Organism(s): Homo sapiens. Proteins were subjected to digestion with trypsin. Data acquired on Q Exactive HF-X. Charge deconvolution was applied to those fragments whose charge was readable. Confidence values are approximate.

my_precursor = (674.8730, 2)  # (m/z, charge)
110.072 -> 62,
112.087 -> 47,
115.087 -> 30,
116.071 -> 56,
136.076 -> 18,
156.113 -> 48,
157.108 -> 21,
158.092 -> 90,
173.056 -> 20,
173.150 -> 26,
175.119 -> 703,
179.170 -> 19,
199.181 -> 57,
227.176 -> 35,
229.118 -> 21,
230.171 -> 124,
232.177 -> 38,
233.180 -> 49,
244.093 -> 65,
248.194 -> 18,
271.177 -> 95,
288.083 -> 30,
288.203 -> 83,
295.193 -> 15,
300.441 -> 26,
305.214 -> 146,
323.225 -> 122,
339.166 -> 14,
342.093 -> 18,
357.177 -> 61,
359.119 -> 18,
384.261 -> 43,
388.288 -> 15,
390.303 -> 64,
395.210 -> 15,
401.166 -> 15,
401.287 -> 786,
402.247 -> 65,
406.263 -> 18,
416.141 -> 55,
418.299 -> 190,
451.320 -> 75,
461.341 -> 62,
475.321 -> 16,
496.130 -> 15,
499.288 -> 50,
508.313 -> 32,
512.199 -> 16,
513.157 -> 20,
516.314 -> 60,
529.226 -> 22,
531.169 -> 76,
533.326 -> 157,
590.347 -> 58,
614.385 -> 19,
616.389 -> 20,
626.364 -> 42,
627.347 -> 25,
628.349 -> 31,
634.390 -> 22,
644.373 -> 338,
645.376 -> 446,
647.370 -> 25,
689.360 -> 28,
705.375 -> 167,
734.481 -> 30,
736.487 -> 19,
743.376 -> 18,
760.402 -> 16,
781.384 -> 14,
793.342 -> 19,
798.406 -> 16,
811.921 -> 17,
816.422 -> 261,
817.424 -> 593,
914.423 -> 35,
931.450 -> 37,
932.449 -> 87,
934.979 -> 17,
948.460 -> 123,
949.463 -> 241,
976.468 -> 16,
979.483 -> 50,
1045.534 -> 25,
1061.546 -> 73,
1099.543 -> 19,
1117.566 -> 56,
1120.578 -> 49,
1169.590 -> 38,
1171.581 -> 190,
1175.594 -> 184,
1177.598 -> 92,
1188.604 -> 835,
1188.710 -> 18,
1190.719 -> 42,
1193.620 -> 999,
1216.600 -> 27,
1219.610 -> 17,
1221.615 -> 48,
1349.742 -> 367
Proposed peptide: [TMTpro]-LDGN[Deamidated]QDLIR
Assignment confidence: almost certain
Elemental formula: C51[13C]7H98N14[15N]2O20 | Calculated mass: 1347.7319 Da | Backbone bonds with an ion: 8 of 8 | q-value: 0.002 | Species: Homo sapiens | Residues the ladder does not order: none
Ion assignments: 401.287 [y3+], 175.119 [y1+], 644.373 [y5+], 816.422 [y7+], 418.299 [b1+], 705.375 [b4+], 533.326 [b2+], 305.214 [whole tag], 948.460 [b6+], 271.177 [y2-NH3+], 158.092 [y1-NH3+], 288.203 [y2+], 1061.546 [b7+], 390.303 [a1+], 357.177 [int. QDL], 516.314 [y4+], 590.347 [b3+], 416.141 [int. DGN[Deamidated]Q], 499.288 [y4-NH3+], 112.087 [imm. R-NH3], 384.261 [y3-NH3+], 626.364 [y5-H2O+], 931.450 [y8+], 914.423 [y8-NH3+], 288.083 [int. DGN[Deamidated]], 627.347 [y5-NH3+], 157.108 [y1-H2O+], 359.119 [int. N[Deamidated]QD], 798.406 [y7-H2O+]